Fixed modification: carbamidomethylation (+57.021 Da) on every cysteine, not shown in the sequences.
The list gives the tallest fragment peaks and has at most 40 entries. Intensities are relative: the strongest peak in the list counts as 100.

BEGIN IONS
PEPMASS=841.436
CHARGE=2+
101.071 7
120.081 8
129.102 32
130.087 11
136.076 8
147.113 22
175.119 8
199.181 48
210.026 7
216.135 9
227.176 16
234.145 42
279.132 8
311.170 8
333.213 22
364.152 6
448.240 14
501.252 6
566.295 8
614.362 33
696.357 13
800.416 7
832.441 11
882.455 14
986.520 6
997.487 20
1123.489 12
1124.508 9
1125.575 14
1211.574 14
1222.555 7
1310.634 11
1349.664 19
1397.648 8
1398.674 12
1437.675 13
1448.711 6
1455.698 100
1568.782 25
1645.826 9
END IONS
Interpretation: LIGSGEKDSVTFDVSK
Chance of being right: 99%
Molecular formula: C73H120N18O27; Calculated monoisotopic mass: 1680.8570 Da; Cleavages seen: 11 of 15; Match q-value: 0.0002; Neutral mass: 1680.857 Da
Annotated peaks: 1455.698 [y14]; 199.181 [a2]; 234.145 [y2]; 129.102 [y1-18]; 1568.782 [y15]; 147.113 [y1]; 333.213 [y3]; 997.487 [y9]; 1349.664 [b13]; 227.176 [b2]; 1125.575 [y10]; 448.240 [y4]; 882.455 [y8]; 1437.675 [y14-18]; 696.357 [y6]; 1398.674 [y13]; 130.087 [y1-17]; 216.135 [y2-18]; 120.081 [imm. F]; 800.416 [b8]; 986.520 [b10]; 364.152 [internal TFD]

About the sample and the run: Digestion enzyme: trypsin. Fragment m/z values are singly charged equivalents where a charge could be assigned, and as recorded otherwise.